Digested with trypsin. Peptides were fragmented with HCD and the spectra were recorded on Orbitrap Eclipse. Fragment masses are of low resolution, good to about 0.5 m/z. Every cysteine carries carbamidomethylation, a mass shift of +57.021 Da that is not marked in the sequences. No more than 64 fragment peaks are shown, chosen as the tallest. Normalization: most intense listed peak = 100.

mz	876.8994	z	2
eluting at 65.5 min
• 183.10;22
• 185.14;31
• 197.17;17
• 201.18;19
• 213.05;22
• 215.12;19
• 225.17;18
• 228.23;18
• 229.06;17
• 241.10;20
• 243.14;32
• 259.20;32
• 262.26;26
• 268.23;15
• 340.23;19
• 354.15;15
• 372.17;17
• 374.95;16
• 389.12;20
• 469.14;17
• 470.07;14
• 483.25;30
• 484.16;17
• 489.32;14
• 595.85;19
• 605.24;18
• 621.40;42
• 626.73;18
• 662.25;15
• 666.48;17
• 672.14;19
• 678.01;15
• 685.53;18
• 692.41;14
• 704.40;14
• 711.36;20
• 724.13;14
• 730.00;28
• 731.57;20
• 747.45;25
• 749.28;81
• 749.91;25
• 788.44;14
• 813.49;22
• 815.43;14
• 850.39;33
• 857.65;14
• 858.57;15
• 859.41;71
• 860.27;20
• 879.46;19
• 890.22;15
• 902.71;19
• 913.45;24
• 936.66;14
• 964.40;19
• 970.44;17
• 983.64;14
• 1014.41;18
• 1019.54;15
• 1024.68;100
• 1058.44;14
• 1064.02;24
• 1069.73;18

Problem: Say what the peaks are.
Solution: y2 +SR 262.26; y5 +TEE 621.40; y6 +A 692.41; y7 +G 749.28; y9 +FQ 1024.68; b2 +EL 243.14; b3 +E 372.17; b2-H2O 225.17; b3-H2O 354.15; b4-H2O 483.25; b6-H2O 711.36; b7-H2O 858.57; a2 215.12

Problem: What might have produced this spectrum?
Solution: ELEELDFQGATEESR
Est. probability: 0.99